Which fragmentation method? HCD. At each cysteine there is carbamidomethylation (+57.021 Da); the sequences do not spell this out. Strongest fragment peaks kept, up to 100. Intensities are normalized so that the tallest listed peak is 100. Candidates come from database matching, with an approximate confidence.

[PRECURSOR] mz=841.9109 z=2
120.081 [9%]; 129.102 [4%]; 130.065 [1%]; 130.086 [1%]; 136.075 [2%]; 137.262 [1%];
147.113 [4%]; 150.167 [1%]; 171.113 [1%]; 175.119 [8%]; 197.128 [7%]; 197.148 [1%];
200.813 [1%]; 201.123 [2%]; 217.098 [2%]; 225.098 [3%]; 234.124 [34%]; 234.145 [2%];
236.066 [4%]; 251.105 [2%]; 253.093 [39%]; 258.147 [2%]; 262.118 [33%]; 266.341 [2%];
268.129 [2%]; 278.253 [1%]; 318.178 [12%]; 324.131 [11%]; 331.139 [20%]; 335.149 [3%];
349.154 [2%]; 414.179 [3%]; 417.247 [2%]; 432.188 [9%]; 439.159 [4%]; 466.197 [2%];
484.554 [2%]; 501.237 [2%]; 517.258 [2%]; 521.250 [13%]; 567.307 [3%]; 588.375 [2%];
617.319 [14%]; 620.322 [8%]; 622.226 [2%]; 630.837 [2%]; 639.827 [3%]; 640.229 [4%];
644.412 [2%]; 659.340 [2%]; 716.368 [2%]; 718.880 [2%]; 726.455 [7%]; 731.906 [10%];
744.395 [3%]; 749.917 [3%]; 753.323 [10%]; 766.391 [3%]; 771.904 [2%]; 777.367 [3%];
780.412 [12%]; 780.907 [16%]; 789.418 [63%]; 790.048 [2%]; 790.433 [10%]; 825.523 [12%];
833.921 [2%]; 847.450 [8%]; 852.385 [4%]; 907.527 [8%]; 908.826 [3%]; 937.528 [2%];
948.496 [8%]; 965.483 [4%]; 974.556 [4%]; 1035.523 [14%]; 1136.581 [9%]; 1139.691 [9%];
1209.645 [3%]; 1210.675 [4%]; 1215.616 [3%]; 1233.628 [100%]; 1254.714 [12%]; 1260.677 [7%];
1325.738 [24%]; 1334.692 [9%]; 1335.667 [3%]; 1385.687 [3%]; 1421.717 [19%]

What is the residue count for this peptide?
Residues: 15.

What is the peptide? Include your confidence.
{"NFSTPTSTNIVSVCR": "almost certain, 99%"}

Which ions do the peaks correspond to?
immonium F 120.081, y1 175.119, a2 234.124, b2 262.118, b3-H2O 331.139, y2 335.149, b3 349.154, b4-H2O 432.188, y4 521.250, y11(2+) 617.319, y5 620.322, y12-NH3(2+) 659.340, y6-NH3 716.368, y7 847.450, y8 948.496, y9 1035.523, y10 1136.581, y11-H2O 1215.616, y11 1233.628, y12 1334.692, y13 1421.717

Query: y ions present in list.
y1, y2, y4, y5, y7, y8, y9, y10, y11, y12 and y13.

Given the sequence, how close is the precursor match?
Since the calculated m/z is 841.9120, the error works out to -1.3 ppm.

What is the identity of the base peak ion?
The peak at m/z 1233.628 is the ion y11, which here means the last 11 residues (PTSTNIVSVCR), charge 1+.

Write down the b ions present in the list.
b2 and b3.